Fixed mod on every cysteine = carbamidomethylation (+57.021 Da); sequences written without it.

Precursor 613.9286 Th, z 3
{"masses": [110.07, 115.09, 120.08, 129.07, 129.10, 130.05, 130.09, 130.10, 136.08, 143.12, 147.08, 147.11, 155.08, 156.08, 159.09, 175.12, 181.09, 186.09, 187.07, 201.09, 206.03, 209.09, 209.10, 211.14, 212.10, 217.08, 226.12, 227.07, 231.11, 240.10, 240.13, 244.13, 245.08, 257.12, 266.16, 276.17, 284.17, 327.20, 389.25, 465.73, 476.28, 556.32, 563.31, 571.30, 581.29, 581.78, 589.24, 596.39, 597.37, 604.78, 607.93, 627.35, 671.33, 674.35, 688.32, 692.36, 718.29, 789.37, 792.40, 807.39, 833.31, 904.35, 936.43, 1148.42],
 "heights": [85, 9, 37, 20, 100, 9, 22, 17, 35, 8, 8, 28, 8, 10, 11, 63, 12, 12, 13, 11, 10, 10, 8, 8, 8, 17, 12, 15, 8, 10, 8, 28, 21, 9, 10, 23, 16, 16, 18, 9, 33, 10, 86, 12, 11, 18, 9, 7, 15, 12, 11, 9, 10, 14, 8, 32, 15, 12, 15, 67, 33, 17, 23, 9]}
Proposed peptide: DKTDEEDAEDESSIRT
Confidence: very high, 98%
Elemental formula: C71H114N20O37
Monoisotopic mass: 1838.7654 Da
Error: -0.8 ppm
Explained intensity: 35%
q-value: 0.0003
Protein: BnaCnng27950D protein (BnaCnng27950D, O65725)
Location: 69-84
Organism: Brassica napus
Stretches of unproven order: D1-K2, T3-E5, R15-T16
Labelled peaks: 226.12 -> b2-H2O, 244.13 -> b2, 276.17 -> y2, 389.25 -> y3, 476.28 -> y4, 563.31 -> y5, 589.24 -> b5, 607.93 -> precursor-H2O+++, 674.35 -> y6-H2O, 692.36 -> y6, 718.29 -> b6, 789.37 -> y7-H2O, 807.39 -> y7, 833.31 -> b7, 904.35 -> b8, 936.43 -> y8, 1148.42 -> b10

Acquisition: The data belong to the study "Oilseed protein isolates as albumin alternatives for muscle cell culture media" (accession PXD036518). The sample: organism: Brassica napus; material: rapeseed protein isolate; extract: alkaline extraction, acid precipitation, soluble at pH 7.2, ultrafiltration 3 kDa. Enzyme used for proteolysis: trypsin. Peptides were fragmented with HCD and the spectra were recorded on Orbitrap Exploris 480.